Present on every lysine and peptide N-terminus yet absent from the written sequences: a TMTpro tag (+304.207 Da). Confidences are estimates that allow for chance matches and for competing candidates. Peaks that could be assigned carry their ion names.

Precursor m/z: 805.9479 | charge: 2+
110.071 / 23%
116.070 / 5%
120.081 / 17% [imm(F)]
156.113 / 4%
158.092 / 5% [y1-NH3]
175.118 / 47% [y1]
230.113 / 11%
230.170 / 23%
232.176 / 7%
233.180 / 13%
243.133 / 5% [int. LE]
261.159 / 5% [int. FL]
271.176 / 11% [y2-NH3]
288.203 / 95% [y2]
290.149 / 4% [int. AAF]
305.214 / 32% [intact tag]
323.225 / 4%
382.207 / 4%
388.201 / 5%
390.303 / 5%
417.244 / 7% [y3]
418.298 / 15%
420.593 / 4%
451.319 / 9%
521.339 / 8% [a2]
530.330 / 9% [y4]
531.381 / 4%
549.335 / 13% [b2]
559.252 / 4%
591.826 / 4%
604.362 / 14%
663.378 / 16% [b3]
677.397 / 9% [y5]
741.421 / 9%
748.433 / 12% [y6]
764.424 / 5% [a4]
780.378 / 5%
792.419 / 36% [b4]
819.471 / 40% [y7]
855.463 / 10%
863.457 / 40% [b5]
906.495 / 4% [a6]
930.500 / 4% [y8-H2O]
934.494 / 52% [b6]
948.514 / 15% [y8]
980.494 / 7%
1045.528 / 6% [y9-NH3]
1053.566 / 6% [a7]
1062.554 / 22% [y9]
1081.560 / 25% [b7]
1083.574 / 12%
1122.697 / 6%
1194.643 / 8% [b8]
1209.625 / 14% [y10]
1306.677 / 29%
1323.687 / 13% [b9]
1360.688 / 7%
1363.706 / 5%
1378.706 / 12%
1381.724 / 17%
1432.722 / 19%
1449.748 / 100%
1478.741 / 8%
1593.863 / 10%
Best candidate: PFNEAAFLEIR
Match probability: 0.99
Close rivals: none
Formula: C69[13C]7H116N16[15N]2O20
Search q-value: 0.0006
Source protein: Predicted gene, OTTMUSG00000010747 (Aadacl4, B9EKM6)
Location: 306-316
Species: Mus musculus
Observed mass: 1609.881 Da
Residues the ladder does not order: none

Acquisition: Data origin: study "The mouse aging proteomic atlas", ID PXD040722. Source species: Mus musculus. Sample conditions: strain: C57BL/6J; genotype: wild type; mixed in run: ages 6, 15, 24 and 30 months. The sample was digested using trypsin. Spectrometer: Orbitrap Fusion Lumos.